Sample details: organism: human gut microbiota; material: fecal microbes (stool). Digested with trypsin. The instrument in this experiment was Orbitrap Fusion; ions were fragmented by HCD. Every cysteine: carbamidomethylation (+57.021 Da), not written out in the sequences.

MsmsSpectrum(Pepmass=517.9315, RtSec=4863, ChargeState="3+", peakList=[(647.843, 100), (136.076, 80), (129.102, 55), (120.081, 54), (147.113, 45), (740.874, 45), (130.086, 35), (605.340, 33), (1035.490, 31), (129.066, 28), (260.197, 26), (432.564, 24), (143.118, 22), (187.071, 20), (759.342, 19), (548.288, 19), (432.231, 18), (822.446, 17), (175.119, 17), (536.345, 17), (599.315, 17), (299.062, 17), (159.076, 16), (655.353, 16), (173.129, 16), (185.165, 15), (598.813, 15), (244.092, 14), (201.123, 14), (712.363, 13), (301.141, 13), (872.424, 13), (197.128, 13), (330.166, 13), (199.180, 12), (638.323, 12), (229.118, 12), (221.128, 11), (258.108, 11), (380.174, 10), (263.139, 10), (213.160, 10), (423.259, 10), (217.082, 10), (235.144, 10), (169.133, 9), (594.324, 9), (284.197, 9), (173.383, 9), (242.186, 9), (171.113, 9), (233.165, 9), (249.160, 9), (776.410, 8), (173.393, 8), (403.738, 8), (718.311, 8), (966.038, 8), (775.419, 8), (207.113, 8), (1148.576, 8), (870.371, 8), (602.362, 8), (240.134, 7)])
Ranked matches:
* AGEPFRENDLYIK [near certain, 99%]
Monoisotopic mass: 1550.7729 Da
Share of listed intensity explained: 58%
Backbone bonds with an ion: 8 of 12
Fragment matches:
- 120.08: immonium F
- 129.07: b2
- 129.10: y1-H2O
- 130.09: y1-NH3
- 136.08: immonium Y
- 147.11: y1
- 159.08: internal GE-CO
- 187.07: internal GE
- 201.12: internal DL-CO
- 229.12: internal DL
- 242.19: y2-H2O
- 244.09: internal EN
- 258.11: b3
- 260.20: y2
- 423.26: y3
- 432.23: y10+++
- 432.56: y10+++ isotope
- 536.35: y4
- 599.32: y9++
- 647.84: y10++
- 712.36: y11++
- 740.87: y12++
- 759.34: internal PFREND